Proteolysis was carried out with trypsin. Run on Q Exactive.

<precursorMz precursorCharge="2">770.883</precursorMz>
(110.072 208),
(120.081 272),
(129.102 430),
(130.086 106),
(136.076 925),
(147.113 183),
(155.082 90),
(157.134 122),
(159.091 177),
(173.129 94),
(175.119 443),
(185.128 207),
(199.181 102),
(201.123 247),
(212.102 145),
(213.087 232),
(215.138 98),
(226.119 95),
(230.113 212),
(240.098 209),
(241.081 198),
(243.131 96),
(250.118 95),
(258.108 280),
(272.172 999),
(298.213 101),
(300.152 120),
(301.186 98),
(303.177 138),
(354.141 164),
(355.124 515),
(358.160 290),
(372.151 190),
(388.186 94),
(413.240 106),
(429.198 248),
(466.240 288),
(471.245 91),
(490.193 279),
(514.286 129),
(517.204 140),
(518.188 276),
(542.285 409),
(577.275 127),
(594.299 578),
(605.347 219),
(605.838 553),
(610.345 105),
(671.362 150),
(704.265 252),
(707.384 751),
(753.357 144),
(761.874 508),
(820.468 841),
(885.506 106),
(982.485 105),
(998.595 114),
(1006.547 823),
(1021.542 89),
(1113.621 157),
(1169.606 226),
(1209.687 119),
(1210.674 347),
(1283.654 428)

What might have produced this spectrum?
QENYWLIQYQR, 0.99

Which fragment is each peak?
imm Y 136.076
y6 820.468
y7 1006.547
y5 707.384
y4 594.299
b3-NH3 355.124
p-H2O++ 761.874
y1 175.119
y9 1283.654
y3 466.240
b2 258.108
b4-NH3 518.188
b5-NH3 704.265
y8 1169.606
a2 230.113
b2-H2O 240.098
b2-NH3 241.081
b3 372.151
imm W 159.091
b3-H2O 354.141
b4-H2O 517.204
y2 303.177
y4-NH3 577.275

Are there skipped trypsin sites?
None.

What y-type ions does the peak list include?
y1, y2, y3, y4, y5, y6, y7, y8 and y9.